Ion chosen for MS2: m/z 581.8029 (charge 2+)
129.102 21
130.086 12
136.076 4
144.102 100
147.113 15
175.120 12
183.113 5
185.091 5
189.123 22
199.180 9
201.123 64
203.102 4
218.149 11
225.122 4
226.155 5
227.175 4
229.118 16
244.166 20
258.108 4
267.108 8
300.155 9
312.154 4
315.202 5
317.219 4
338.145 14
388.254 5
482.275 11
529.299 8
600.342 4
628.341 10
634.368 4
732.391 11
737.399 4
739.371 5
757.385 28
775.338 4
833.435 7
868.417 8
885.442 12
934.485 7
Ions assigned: 129.102 is y(1)-H2O; 130.086 is y(1)-NH3; 147.113 is y(1); 201.123 is a(2); 218.149 is y(2); 229.118 is b(2); 300.155 is internal EAV; 312.154 is b(3)-H2O; 317.219 is y(3); 388.254 is y(4); 732.391 is y(7); 775.338 is b(7); 833.435 is y(8); 934.485 is y(9)
Assignment: DLTTSQEAVAK - 99%
Chemical formula: C48H83N13O20
Mass error: +3.0 ppm
Bond coverage: 7 of 10
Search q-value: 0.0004
From protein: TBC1 domain family member 31 (Tbc1d31, Q6NXY1)
Residues: 834-844
Taxon: Mus musculus
Measured neutral mass: 1161.591 Da

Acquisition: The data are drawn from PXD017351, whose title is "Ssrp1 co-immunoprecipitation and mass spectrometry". The sample was prepared from Mus musculus. Recorded for this sample: strain: E14 embryonic stem cells; material: cells; treatment: control: 3HA tag only (empty pCAG-3HA); extract: anti-HA immunoprecipitation. The proteins underwent trypsin digestion. Which instrument and fragmentation? Q Exactive and HCD.